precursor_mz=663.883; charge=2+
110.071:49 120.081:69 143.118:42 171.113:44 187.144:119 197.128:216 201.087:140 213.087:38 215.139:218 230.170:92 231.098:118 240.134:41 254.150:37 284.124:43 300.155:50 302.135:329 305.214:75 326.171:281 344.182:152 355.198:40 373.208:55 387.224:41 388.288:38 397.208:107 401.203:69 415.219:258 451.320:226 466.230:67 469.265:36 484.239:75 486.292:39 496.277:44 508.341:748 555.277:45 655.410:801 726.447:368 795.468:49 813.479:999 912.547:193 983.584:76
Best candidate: LTEAVSAFGK[TMTpro] (firm)
Formula: C54[13C]7H100N12[15N]2O18 | Theoretical neutral mass: 1325.7516 Da | Intensity explained: 91% | Bonds covered: 8 of 9 | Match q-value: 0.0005 | Neutral mass: 1325.751 Da
Annotation:
| m/z | ion |
|---|---|
| 451.320 | y1 |
| 508.341 | y2 |
| 655.410 | y3 |
| 726.447 | y4 |
| 813.479 | y5 |
| 912.547 | y6 |
| 983.584 | y7 |
| 215.139 | b2 |
| 344.182 | b3 |
| 415.219 | b4 |
| 795.468 | y5-H2O |
| 197.128 | b2-H2O |
| 326.171 | b3-H2O |
| 397.208 | b4-H2O |
| 496.277 | b5-H2O |
| 187.144 | a2 |
| 387.224 | a4 |
| 143.118 | int. AV-CO |
| 171.113 | int. AV |
| 201.087 | int. EA |
| 213.087 | int. TE-H2O |
| 231.098 | int. TE |
| 284.124 | int. TEA-H2O |
| 300.155 | int. EAV |
| 302.135 | int. TEA |
| 401.203 | int. TEAV |
| 120.081 | imm. F |
| 305.214 | cleaved tag |

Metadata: The sample was sourced from Rattus norvegicus. Proteins were proteolysed with trypsin. Spectra from Q Exactive HF.